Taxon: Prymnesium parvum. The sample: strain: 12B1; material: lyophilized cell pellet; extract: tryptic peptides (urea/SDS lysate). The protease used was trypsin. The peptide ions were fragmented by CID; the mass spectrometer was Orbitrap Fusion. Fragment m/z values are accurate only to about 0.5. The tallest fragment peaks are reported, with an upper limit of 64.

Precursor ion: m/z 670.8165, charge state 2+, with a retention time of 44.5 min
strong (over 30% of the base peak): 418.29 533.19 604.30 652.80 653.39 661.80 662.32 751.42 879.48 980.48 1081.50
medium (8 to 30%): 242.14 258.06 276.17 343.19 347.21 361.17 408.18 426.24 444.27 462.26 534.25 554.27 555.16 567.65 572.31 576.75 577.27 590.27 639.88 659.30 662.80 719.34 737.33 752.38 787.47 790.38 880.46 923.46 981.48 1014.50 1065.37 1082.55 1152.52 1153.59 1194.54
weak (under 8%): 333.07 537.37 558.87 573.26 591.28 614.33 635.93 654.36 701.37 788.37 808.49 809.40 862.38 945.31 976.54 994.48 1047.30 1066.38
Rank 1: TSATTQFADAAEK
Estimated probability: 0.99
Runners-up: none found
Mods: none
Monoisotopic mass: 1339.6256 Da
Mass error: -5.3 ppm
Matched intensity: 72%
Cleavages seen: 11 of 12
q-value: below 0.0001
Species: Prymnesium parvum
Order not shown by the fragments: T1-S2
Fragment matches: 661.80 [prec-18^2+] | 751.42 [y7] | 879.48 [y8] | 604.30 [y6] | 980.48 [y9] | 533.19 [y5] | 1081.50 [y10] | 418.29 [y4] | 361.17 [b4] | 981.48 [y9 iso1] | 444.27 [b5-18] | 880.46 [y8 iso1] | 752.38 [y7 iso1] | 242.14 [b3-18] | 1152.52 [y11] | 590.27 [b6] | 923.46 [b9] | 276.17 [y2] | 576.75 [y11^2+] | 572.31 [b6-18] | 1082.55 [y10 iso1] | 347.21 [y3] | 1153.59 [y11 iso1] | 737.33 [b7] | 719.34 [b7-18] | 343.19 [b4-18] | 534.25 [y5 iso1] | 258.06 [y2-18] | 462.26 [b5] | 1065.37 [b11] | 1194.54 [b12] | 790.38 [b8-18] | 591.28 [b6 iso1] | 1066.38 [b11 iso1] | 808.49 [b8] | 994.48 [b10] | 862.38 [y8-17] | 333.07 [a4] | 976.54 [b10-18]